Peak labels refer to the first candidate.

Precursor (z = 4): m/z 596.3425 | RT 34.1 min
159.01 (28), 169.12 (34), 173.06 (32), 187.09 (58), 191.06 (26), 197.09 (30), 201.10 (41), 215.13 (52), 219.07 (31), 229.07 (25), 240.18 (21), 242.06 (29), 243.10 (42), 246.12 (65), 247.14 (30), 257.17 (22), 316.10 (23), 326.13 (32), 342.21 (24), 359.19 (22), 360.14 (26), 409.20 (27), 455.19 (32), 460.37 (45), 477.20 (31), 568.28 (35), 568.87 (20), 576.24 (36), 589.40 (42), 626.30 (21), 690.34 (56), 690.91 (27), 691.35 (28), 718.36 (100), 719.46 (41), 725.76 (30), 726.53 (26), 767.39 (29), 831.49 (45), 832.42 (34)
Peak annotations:
- y2-17 or a2, 229.07
- b2-17, 240.18
- y2, 246.12
- b2, 257.17
- y3-17 or a3, 342.21
- y3, 359.19
- y4, 460.37
- b10(2+), 568.28
- y5, 589.40
- b5, 626.30
- b12(2+), 690.34
- y6, 718.36
- y6 iso1, 719.46
- b13(2+), 725.76
- b14-18(2+), 767.39
- y7, 831.49
What it could be:
  KKLQKPVEIAEDATLEETLVK, probability 99%
Molecular formula: C106H184N26O35 | Calculated mass: 2381.3417 Da | Share of listed intensity explained: 45% | Protein's organism: Homo sapiens | Residues the ladder does not order: L3-K5, P6-A10, E11-D12, V20-K21

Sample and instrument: The sample derives from Homo sapiens. Sample details: strain: U2OS; material: cell lysate immunoprecipitate; treatment: neocarzinostatin; time: 2 h; antibody: S2P-RNAPII; extract: immunoprecipitation, on-bead digestion. Digestion was done with trypsin. MS instrument: Orbitrap Fusion Lumos | fragmentation: HCD. The fragment scans are low resolution (about ±0.5 m/z).